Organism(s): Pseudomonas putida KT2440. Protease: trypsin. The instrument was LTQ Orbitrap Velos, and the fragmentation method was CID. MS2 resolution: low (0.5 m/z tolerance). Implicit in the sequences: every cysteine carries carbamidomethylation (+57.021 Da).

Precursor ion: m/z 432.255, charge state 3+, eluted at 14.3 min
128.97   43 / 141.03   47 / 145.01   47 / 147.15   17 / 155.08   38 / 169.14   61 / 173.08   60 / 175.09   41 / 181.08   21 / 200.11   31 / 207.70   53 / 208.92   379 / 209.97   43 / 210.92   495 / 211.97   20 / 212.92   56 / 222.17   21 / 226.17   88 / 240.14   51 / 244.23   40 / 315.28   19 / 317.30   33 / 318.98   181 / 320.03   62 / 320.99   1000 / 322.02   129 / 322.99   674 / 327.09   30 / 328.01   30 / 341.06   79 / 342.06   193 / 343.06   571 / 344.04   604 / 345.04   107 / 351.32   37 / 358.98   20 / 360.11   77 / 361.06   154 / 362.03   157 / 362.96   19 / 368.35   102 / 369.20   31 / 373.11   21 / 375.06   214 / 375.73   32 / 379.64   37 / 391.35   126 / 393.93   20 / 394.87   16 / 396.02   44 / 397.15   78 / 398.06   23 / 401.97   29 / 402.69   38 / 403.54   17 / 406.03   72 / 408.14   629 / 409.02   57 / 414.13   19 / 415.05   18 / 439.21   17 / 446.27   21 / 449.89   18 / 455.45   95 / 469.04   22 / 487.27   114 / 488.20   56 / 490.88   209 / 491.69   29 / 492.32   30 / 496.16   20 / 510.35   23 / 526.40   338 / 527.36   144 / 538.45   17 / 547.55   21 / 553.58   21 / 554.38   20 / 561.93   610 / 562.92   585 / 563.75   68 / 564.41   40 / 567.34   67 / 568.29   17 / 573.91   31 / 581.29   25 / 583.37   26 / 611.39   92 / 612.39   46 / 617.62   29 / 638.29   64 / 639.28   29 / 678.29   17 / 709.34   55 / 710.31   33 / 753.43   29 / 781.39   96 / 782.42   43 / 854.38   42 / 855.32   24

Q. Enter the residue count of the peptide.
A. Number of residues: 14.

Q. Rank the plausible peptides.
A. ATAAAKPAAKPAAR - 99%

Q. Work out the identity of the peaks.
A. y1 +R (175.09), y3 +AA (317.30), y7^2+ (343.06), y8 +P (781.39), y8^2+ (391.35), y9^2+ +K (455.45), y10^2+ +A (490.88), y11^2+ +A (526.40), y12^2+ +A (561.93), y12^3+ (375.06), b2 +AT (173.08), b3 +A (244.23), b7 (611.39), b8^2+ +A (342.06), b9 +A (753.43), b3-18 (226.17), y8 13C (782.42)

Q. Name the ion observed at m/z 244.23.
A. The signal at m/z 244.23 corresponds to b3, namely the first 3 residues (ATA), charge 1+.

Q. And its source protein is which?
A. Transcriptional regulatory protein AlgP (algP, Q88RD8), residues 141 to 154.

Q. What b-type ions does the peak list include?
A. b2, b3, b7, b8 and b9.